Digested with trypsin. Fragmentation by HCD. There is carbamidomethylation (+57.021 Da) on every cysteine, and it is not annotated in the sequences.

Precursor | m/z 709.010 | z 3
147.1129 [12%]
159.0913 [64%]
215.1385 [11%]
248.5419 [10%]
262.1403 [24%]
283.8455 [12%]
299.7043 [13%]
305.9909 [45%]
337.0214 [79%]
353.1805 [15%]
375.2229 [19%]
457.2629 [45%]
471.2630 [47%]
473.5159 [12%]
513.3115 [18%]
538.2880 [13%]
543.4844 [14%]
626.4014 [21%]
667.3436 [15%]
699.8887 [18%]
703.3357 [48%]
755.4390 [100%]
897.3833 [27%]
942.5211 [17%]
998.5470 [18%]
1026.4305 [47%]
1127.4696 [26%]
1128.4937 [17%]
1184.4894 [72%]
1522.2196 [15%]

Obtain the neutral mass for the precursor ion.
2124.008 Da, the result of (m/z minus 1.00728) times 3.

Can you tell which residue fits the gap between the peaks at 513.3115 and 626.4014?
A residue mass of 113.0841, that of leucine or isoleucine (L/I), matches the observed gap of 113.0899.

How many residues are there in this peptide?
The peptide is 17 residues long.

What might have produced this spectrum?
RKVELEWGTEDDEYLDK - firm

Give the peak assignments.
ion	m/z
b6	755.44
y10	1184.49
immonium W	159.09
p-17^3	703.34
b7^2	471.26
y8	1026.43
y7	897.38
y9	1127.47
y2	262.14
b5	626.40
y3	375.22
b8	998.55
b4	513.31
y4	538.29
y1	147.11

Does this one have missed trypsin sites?
It contains 2, located after R1 and K2.

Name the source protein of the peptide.
Histone deacetylase 11 (HDAC11, Q96DB2), residues 221 to 237.

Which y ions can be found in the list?
y1, y2, y3, y4, y7, y8, y9 and y10.